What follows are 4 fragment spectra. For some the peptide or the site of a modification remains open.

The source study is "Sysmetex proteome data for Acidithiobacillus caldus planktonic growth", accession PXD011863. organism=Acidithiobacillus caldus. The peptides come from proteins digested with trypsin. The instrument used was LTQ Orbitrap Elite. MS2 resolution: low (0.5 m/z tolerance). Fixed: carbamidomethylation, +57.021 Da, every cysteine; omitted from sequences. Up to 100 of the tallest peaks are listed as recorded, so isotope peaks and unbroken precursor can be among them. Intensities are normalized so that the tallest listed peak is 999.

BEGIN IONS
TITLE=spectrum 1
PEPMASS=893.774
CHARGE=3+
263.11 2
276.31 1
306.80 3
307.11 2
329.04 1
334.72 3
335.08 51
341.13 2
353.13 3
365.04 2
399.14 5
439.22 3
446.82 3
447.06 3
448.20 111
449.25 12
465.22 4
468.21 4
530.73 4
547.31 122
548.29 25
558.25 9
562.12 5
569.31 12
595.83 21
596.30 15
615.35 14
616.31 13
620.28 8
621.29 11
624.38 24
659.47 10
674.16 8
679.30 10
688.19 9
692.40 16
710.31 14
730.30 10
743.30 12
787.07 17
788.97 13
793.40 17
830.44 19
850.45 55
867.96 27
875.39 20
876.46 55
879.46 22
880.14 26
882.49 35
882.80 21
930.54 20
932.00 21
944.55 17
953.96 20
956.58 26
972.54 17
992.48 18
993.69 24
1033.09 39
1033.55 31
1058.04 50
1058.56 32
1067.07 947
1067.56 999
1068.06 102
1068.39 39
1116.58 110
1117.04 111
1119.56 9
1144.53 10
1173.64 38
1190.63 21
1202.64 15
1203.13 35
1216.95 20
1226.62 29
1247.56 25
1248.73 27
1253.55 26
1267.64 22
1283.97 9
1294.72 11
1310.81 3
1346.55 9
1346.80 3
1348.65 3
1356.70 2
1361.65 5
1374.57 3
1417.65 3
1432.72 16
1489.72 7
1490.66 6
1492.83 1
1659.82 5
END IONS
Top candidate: (+43.01)-GAYLVPLNEDFAVGPYLSYQYTR
P(correct): 40%
Could also be: none in contention
Peak labels: b3+ 335.08, b4+ 448.20, b4+ isotope 449.25, b5+ 547.31, b5+ isotope 548.29, y9++ 595.83, y10++ 624.38, y7+ 930.54, b17++ 932.00, y18-H2O++ 1058.04, y18++ 1067.07, y19++ 1117.04, y9+ 1190.63, y10+ 1247.56

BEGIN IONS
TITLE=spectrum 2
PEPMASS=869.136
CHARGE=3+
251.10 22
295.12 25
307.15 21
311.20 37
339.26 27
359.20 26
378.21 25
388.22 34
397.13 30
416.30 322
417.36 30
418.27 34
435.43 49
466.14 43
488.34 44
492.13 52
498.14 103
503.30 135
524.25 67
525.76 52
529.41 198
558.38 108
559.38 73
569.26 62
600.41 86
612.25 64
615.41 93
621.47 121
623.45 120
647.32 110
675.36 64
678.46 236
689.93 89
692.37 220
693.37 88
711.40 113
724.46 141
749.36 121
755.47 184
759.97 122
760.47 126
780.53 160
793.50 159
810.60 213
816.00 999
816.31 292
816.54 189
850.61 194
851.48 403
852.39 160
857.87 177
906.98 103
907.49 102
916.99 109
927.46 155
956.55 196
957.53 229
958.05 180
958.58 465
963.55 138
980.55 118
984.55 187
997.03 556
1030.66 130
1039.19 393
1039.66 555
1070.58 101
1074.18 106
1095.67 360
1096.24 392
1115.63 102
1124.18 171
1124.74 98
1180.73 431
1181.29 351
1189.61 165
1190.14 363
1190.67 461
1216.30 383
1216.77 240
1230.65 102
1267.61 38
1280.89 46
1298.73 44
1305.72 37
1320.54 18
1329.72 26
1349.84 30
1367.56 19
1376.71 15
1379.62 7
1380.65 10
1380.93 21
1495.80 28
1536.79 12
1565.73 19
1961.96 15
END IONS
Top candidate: (+43.01)-SRSEPPLPSAAELSAIVEQALGLAR
P(correct): 85%
Could also be: none in contention
Modified residues: carbamylation on the N-terminus
Intensity explained: 27%
Bonds covered: 12 of 24
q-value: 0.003
Residues the ladder does not order: S1-E4, P5-L7, A10-L13, S14-A15, V17-A20
Peak labels: y3+ 359.20, y4+ 416.30, y4+ isotope 417.36, b9++ 498.14, b4+ 503.30, y5+ 529.41, y6+ or b5+ 600.41, b13++ 689.93, y7-NH3+ 711.40, b14-H2O++ 724.46, b15-H2O++ 759.97, b7-NH3+ 793.50, b7+ 810.60, b16-H2O++ 816.54, b8+ 907.49, y9+ 956.55, b20++ 1039.19, b21++ 1095.67, b22++ 1124.18, b23++ 1180.73, b24++ 1216.30, b15+ 1536.79

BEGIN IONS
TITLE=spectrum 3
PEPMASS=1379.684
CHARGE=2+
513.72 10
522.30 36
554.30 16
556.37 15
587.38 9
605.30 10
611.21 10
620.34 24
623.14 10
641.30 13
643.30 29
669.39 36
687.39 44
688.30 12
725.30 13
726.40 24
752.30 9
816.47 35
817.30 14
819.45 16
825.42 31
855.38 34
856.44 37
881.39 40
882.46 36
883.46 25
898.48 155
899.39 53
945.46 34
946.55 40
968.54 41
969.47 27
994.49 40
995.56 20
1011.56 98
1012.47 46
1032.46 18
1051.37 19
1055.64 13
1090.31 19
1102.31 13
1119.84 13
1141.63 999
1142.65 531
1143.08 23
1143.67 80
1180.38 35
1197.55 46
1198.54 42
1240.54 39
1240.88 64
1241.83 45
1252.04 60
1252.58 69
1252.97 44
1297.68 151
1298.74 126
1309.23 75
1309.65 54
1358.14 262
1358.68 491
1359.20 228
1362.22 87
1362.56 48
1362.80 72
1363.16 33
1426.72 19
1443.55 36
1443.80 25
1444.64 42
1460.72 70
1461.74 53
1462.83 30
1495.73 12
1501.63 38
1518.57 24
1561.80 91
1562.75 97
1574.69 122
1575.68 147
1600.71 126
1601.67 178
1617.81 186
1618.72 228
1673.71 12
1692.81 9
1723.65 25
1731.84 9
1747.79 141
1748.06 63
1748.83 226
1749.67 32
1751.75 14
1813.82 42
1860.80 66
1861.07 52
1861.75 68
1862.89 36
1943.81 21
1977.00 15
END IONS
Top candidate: (+43.01)-VIHEFGGDIGETYGVPVEEIQEGIK
P(correct): 80%
Could also be: none in contention
Peak labels: b4+ 522.30, y6+ 687.39, y6+ isotope 688.30, b6+ 726.40, y7+ 816.47, y7+ isotope 817.30, b8-NH3+ 881.39, b8+ 898.48, b8+ isotope 899.39, y8+ 945.46, b9-NH3+ 994.49, b9-NH3+ isotope 995.56, b9+ 1011.56, b9+ isotope 1012.47, y10+ 1141.63, y10+ isotope 1142.65, b11+ 1197.55, b11+ isotope 1198.54, y12+ 1297.68, y12+ isotope 1298.74, y13+ 1460.72, b14+ 1518.57, y14+ 1561.80, y14+ isotope 1562.75, b15-NH3+ 1600.71, b15+ 1617.81, b15+ isotope 1618.72, y16+ 1747.79, b17+ 1813.82, y17+ 1861.07

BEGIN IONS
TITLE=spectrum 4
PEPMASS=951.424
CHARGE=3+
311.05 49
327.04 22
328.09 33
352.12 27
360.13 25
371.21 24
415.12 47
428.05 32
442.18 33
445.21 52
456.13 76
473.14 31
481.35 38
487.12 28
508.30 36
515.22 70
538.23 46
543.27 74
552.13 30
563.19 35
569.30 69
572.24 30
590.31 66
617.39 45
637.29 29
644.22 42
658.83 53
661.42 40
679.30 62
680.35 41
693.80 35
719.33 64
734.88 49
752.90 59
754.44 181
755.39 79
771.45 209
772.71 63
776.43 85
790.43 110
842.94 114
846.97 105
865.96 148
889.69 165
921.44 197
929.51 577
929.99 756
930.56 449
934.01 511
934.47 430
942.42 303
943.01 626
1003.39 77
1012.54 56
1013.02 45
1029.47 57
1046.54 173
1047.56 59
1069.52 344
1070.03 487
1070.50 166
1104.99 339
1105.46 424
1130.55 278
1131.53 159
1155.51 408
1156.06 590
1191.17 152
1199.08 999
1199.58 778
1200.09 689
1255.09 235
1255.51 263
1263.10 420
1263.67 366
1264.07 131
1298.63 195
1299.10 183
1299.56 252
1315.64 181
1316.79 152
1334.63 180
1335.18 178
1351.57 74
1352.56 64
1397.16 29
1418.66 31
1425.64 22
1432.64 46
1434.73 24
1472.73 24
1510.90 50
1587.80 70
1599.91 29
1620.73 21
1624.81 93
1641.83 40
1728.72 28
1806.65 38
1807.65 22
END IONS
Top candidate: ANAAQSTADQAMSTANSAN(+0.98)QKAEEANEK
P(correct): 60%
Could also be: ANAAQSTADQAMSTANSANQ(+0.98)KAEEANEK (15%); ANAAQSTADQAMSTAN(+0.98)SANQKAEEANEK (15%)
Too few site-determining ions to place the modification firmly.
Peak labels (best match): b4-NH3+ 311.05, b4+ 328.09, y6++ 360.13, b5+ 456.13, b6+ 543.27, y5+ 590.31, b7+ 644.22, y6+ 719.33, y14++ 752.90, y7+ 790.43, y16++ 846.97, y26+++ 889.69, y9+ 1046.54, y9+ isotope 1047.56, y20++ 1069.52, y21++ 1105.46, y22++ 1155.51, y23++ 1199.08, y24++ 1263.10, y25++ 1298.63, b17+ 1620.73